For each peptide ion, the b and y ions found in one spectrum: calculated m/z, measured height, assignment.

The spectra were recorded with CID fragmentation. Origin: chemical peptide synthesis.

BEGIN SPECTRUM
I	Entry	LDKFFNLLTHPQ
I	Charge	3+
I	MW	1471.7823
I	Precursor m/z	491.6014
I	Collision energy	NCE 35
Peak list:
229.118;6 b2 | 244.129;12 y2 | 298.164;12 y5(2+) | 354.706;6 y6(2+) | 357.213;3 b3
381.188;3 y3 | 383.200;9 b6(2+) | 411.727;3 y7(2+) | 439.742;28 b7(2+) | 482.236;100 y4
485.261;12 y8(2+) | 595.320;75 y5 | 615.338;12 b10(2+) | 622.843;34 y10(2+) | 651.350;9 b5
663.864;12 b11(2+) | 680.356;41 y11(2+) | 708.404;16 y6 | 765.393;12 b6 | 878.477;16 b7
END SPECTRUM

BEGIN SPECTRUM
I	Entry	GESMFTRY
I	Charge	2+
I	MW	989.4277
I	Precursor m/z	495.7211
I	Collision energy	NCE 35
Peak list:
182.081;18 y1 | 187.071;33 b2 | 274.103;11 b3 | 293.653;2 y4(2+) | 338.182;12 y2
359.173;6 y5(2+) | 402.689;22 y6(2+) | 405.144;42 b4 | 439.230;42 y3 | 467.210;100 y7(2+)
552.212;19 b5 | 586.298;64 y4 | 653.260;6 b6 | 717.339;16 y5 | 804.371;52 y6
809.361;44 b7
END SPECTRUM

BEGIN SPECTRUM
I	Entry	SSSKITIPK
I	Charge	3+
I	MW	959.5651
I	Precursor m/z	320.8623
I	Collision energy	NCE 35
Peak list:
147.113;32 y1 | 175.071;20 b2 | 195.603;3 b4(2+) | 229.652;6 y4(2+) | 244.166;30 y2
252.145;3 b5(2+) | 262.103;3 b3 | 286.194;6 y5(2+) | 302.669;16 b6(2+) | 350.242;10 y6(2+)
357.250;9 y3 | 359.211;4 b7(2+) | 390.198;4 b4 | 393.758;100 y7(2+) | 407.737;3 b8(2+)
437.274;51 y8(2+) | 458.297;10 y4 | 503.282;1 b5 | 571.381;3 y5 | 604.330;6 b6
END SPECTRUM

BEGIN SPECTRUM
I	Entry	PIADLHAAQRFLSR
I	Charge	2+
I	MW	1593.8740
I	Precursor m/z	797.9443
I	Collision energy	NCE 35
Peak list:
262.151;1 y2 | 375.235;1 y3 | 397.208;5 b4 | 510.292;3 b5 | 522.303;5 y4
537.296;1 b10(2+) | 543.302;4 y9(2+) | 599.844;100 y10(2+) | 610.830;3 b11(2+) | 647.351;6 b6
657.357;4 y11(2+) | 667.372;4 b12(2+) | 678.405;1 y5 | 692.876;2 y12(2+) | 710.888;2 b13(2+)
718.388;5 b7 | 749.418;2 y13(2+) | 789.425;31 b8 | 877.500;1 y7 | 917.484;1 b9
948.537;3 y8 | 1073.585;3 b10 | 1085.596;1 y9 | 1333.738;1 b12 | 1420.770;2 b13
END SPECTRUM

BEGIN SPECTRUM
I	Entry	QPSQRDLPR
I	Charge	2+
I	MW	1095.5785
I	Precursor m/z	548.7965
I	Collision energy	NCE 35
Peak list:
175.119;7 y1 | 272.172;13 y2 | 385.256;100 y3 | 436.241;27 y7(2+) | 500.283;7 y4
712.337;80 b6
END SPECTRUM

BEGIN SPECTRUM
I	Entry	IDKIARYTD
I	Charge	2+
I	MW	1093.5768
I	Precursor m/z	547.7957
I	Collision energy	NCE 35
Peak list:
229.118;4 b2 | 235.092;4 y2 | 313.151;3 y5(2+) | 349.221;1 b6(2+) | 357.213;10 b3
398.156;4 y3 | 430.753;2 b7(2+) | 433.740;100 y7(2+) | 470.297;29 b4 | 481.277;49 b8(2+)
491.254;40 y8(2+) | 541.334;2 b5 | 554.257;8 y4 | 625.294;83 y5 | 697.436;7 b6
738.378;74 y6 | 860.499;7 b7 | 866.473;11 y7 | 961.547;2 b8 | 981.500;3 y8
END SPECTRUM

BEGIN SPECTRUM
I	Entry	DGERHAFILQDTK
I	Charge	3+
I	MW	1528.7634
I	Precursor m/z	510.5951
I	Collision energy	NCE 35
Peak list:
229.603;2 b4(2+) | 248.160;21 y2 | 298.133;5 b5(2+) | 302.098;2 b3 | 333.651;12 b6(2+)
359.211;2 y6(2+) | 363.187;3 y3 | 407.186;21 b7(2+) | 432.745;4 y7(2+) | 458.199;5 b4
463.728;22 b8(2+) | 468.263;9 y8(2+) | 491.246;24 y4 | 520.270;8 b9(2+) | 536.793;1 y9(2+)
584.299;22 b10(2+) | 595.258;7 b5 | 604.330;29 y5 | 614.844;5 y10(2+) | 641.812;100 b11(2+)
666.295;7 b6 | 679.365;4 y11(2+) | 692.336;18 b12(2+) | 707.875;2 y12(2+) | 717.414;16 y6
813.364;7 b7 | 864.483;5 y7 | 926.448;6 b8 | 935.520;1 y8 | 1039.532;2 b9
END SPECTRUM

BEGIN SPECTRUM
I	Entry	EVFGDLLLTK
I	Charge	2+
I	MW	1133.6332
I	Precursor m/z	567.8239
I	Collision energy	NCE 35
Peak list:
229.118;8 b2 | 248.160;13 y2 | 294.210;4 y5(2+) | 361.245;25 y3 | 376.187;6 b3
380.234;6 y7(2+) | 433.208;9 b4 | 453.768;100 y8(2+) | 474.329;26 y4 | 503.303;7 y9(2+)
548.235;39 b5 | 587.413;22 y5 | 661.319;12 b6 | 702.440;19 y6 | 759.461;43 y7
774.403;3 b7 | 887.487;6 b8 | 906.529;25 y8 | 988.535;5 b9 | 1005.598;2 y9
END SPECTRUM

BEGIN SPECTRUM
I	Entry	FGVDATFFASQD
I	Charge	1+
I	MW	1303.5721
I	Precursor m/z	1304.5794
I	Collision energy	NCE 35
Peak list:
419.193;3 b4 | 420.173;2 y4 | 490.230;4 b5 | 567.241;10 y5 | 591.277;3 b6
714.309;21 y6 | 738.346;24 b7 | 815.357;12 y7 | 885.414;40 b8 | 886.394;11 y8
956.451;66 b9 | 1001.421;5 y9 | 1043.483;29 b10 | 1100.490;5 y10 | 1171.542;100 b11
END SPECTRUM

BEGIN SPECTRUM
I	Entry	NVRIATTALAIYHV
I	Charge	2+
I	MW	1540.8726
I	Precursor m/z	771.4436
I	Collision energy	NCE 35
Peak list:
255.145;16 y2 | 370.220;3 b3 | 414.240;7 b8(2+) | 418.208;25 y3 | 444.253;2 y8(2+)
470.782;12 b9(2+) | 483.304;2 b4 | 506.301;28 b10(2+) | 531.293;11 y4 | 554.341;5 b5
562.843;12 b11(2+) | 586.837;1 y11(2+) | 602.330;10 y5 | 644.375;3 b12(2+) | 655.389;7 b6
664.888;3 y12(2+) | 712.904;65 b13(2+) | 714.422;3 y13(2+) | 715.414;6 y6 | 756.436;4 b7
786.451;2 y7 | 827.473;9 b8 | 887.499;1 y8 | 940.557;17 b9 | 988.546;3 y9
1011.595;43 b10 | 1059.583;2 y10 | 1124.679;83 b11 | 1172.667;3 y11 | 1287.742;100 b12
END SPECTRUM

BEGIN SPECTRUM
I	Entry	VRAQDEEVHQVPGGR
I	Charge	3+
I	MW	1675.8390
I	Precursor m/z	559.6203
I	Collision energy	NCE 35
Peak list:
175.119;3 y1 | 193.611;1 y4(2+) | 256.177;4 b2 | 289.162;2 y3 | 327.214;1 b3
375.704;58 y7(2+) | 386.215;100 y4 | 414.696;6 b7(2+) | 425.238;36 y8(2+) | 455.272;3 b4
464.230;4 b8(2+) | 485.283;63 y5 | 489.759;12 y9(2+) | 532.760;87 b9(2+) | 554.281;77 y10(2+)
570.299;39 b5 | 596.789;97 b10(2+) | 611.794;3 y11(2+) | 613.342;85 y6 | 646.323;76 b11(2+)
675.823;2 y12(2+) | 694.849;3 b12(2+) | 699.342;12 b6 | 711.342;9 y13(2+) | 723.360;3 b13(2+)
750.401;22 y7 | 751.871;9 b14(2+) | 789.393;1 y14(2+) | 828.385;63 b7 | 849.469;3 y8
927.453;63 b8 | 1064.512;6 b9
END SPECTRUM

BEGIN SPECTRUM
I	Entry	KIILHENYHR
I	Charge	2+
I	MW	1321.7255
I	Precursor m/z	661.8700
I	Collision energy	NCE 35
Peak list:
242.186;2 b2 | 312.178;6 y2 | 355.270;10 b3 | 428.196;23 y6(2+) | 468.354;20 b4
475.241;8 y3 | 484.738;6 y7(2+) | 541.281;67 y8(2+) | 574.814;3 b9(2+) | 589.284;33 y4
597.823;74 y9(2+) | 605.413;24 b5 | 718.327;44 y5 | 734.456;14 b6 | 848.499;4 b7
855.386;100 y6 | 968.470;58 y7 | 1011.562;8 b8 | 1081.554;28 y8 | 1148.621;19 b9
1194.638;5 y9
END SPECTRUM

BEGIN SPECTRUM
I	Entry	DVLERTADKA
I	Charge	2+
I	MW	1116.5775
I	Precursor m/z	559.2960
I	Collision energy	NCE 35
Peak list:
215.103;29 b2 | 218.150;23 y2 | 328.187;9 b3 | 333.177;8 y3 | 395.706;3 y7(2+)
404.214;3 y4 | 450.725;2 b8(2+) | 452.248;63 y8(2+) | 457.229;8 b4 | 501.783;87 y9(2+)
505.262;13 y5 | 514.772;6 b9(2+) | 613.330;13 b5 | 661.363;21 y6 | 714.378;8 b6
785.415;43 b7 | 790.405;29 y7 | 900.442;100 b8 | 903.489;32 y8 | 1028.537;2 b9
END SPECTRUM